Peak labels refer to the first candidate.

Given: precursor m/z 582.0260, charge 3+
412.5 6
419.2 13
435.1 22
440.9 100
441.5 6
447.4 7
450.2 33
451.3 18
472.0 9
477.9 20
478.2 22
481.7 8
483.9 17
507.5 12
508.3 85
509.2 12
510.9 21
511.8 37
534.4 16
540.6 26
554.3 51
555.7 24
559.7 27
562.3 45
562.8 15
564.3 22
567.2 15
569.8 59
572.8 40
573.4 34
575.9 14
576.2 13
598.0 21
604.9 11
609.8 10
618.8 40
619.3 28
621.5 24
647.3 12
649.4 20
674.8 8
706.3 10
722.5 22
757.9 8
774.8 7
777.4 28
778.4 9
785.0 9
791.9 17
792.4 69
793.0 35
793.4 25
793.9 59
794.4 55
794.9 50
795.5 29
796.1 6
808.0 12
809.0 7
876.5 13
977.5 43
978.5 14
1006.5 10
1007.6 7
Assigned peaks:
508.3,y2 +GK[+304.2071]
621.5,y3 +I
722.5,y4 +T
447.4,b5++
511.8,b6++ +E
562.3,b7++ +T
618.8,b8++ +I
647.3,b9++ +G
576.2,prec-H2O+++
509.2,y2 M+1
Call: [+304.2071]-RGIVYETIGK[+304.2071]
How sure: 50%
Alternative assignments: [+304.2071]-RGIVYETLGK[+304.2071] (50%)
These differ only by I and L, which have the same mass.

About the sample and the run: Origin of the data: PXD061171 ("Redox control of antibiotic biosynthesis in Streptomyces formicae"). Species: Streptomyces formicae. Conditions of this sample: material: whole-cell biomass; medium: SFM agar; time: 5 days growth. The proteins underwent trypsin digestion. MS instrument: Orbitrap Eclipse | fragmentation: CID. Expect fragment mass errors of up to 0.5 m/z.